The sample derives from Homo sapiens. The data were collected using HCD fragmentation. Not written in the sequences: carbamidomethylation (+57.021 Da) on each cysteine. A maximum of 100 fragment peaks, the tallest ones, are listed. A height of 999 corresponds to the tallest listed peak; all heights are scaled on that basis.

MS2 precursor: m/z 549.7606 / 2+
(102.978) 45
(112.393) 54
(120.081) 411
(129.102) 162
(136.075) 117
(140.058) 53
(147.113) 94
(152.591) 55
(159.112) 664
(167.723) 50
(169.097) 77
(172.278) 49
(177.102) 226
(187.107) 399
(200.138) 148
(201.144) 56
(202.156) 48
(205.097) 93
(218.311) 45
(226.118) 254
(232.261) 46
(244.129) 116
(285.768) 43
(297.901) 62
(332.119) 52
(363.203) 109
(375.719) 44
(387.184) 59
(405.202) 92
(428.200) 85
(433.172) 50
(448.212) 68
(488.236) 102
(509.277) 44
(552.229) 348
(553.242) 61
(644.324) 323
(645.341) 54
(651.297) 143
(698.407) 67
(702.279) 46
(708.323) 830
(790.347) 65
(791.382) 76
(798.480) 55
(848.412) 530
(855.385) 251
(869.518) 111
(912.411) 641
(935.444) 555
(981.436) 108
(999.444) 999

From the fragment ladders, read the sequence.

Precursor at m/z 549.7606 and 2+, hence neutral mass 1097.507 Da.

Stepping through the y ions from the C-terminus, beginning from water plus a proton (19.018):
y1 147.113: +128.095 = K
y3 405.202: +258.089 = a gap consistent with E + E
y4 552.229: +147.027 = M(+15.99)
y5 651.297: +99.068 = V
y6 708.323: +57.026 = G
y7 855.385: +147.062 = F
y8 912.411: +57.026 = G
y9 999.444: +87.033 = S
Delta (MH+ - last y): 99.07 = V

With a proton (1.007) as the starting point, the b ladder from the N-terminus reads:
b2 187.107: +186.100 = a gap that could be S + V
b3 244.129: +57.022 = G
b5 448.212: +204.083 = a gap that could be F + G

Reading, N- to C-terminus: VSGFGVM[Oxidation][gap 258.089]K (unresolved stretches are given as masses).

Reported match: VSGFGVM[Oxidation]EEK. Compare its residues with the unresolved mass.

- EE: calculated 258.085, observed 258.089
The peptide's calculated mass is 1097.506 Da.

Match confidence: near certain, 99%
Peak annotations:
147.11 y_1 +K
405.20 y_3 +EE
552.23 y_4 +M[Oxidation]
651.30 y_5 +V
708.32 y_6 +G
855.39 y_7 +F
428.20 y_7++
912.41 y_8 +G
999.44 y_9 +S
187.11 b_2 +VS
244.13 b_3 +G
448.21 b_5 +FG
129.10 y_1-H2O
387.18 y_3-H2O
488.24 y_4-CH4SO
644.32 y_6-CH4SO
848.41 y_8-CH4SO
935.44 y_9-CH4SO
981.44 y_9-H2O
169.10 b_2-H2O
226.12 b_3-H2O
159.11 a_2
177.10 internal GF-CO
205.10 internal GF
433.17 internal GVM[Oxidation]E
120.08 imm. F